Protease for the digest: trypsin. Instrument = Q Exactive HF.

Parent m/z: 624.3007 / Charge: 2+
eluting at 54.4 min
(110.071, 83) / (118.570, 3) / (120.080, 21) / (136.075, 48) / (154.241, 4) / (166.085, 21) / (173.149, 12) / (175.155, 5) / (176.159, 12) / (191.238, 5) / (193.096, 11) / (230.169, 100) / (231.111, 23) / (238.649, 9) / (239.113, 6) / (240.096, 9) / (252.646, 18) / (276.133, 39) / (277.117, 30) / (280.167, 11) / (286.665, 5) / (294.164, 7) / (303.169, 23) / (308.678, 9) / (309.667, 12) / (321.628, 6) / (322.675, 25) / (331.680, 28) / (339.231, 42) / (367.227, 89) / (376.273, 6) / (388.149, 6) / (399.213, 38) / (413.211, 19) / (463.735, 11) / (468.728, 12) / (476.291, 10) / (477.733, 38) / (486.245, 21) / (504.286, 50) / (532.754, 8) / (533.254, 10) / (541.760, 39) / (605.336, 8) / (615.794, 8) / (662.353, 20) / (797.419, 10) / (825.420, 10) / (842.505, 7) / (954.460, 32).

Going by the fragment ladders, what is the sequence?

Precursor neutral mass is 1246.587 Da (m/z 624.3007, charge state 2+).

The b series goes from the N-terminus, and its starting value is a proton (1.007):
b1 367.227: +366.220 = H with the terminal +229.16
b2 504.286: +137.059 = H
b3 605.336: +101.050 = T
b4 662.353: +57.017 = G
b5 825.420: +163.067 = Y
b6 954.460: +129.040 = E
The gap from the last b ion to the whole peptide (MH+, less water) is 275.12, which corresponds to a gap that may be F + Q (this step gives no order)

Partial sequence: [+229.1629]-HHTGYE(275.12 Da).

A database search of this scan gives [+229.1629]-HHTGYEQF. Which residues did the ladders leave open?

- QF: calculated 275.127, observed 275.12
Whole peptide: calculated 1246.593 Da, measured 1246.587.

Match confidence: 0.99
Peak labels:
m/z 166.09: y1
m/z 367.23: b1
m/z 504.29: b2
m/z 605.34: b3
m/z 662.35: b4
m/z 331.68: b4(2+)
m/z 825.42: b5
m/z 413.21: b5(2+)
m/z 954.46: b6
m/z 477.73: b6(2+)
m/z 541.76: b7(2+)
m/z 276.13: y2-H2O
m/z 277.12: y2-NH3
m/z 322.68: b4-H2O(2+)
m/z 468.73: b6-H2O(2+)
m/z 532.75: b7-H2O(2+)
m/z 533.25: b7-NH3(2+)
m/z 339.23: a1
m/z 476.29: a2
m/z 797.42: a5
m/z 239.11: int HT
m/z 110.07: H immonium
m/z 120.08: F immonium
m/z 136.08: Y immonium
m/z 230.17: whole tag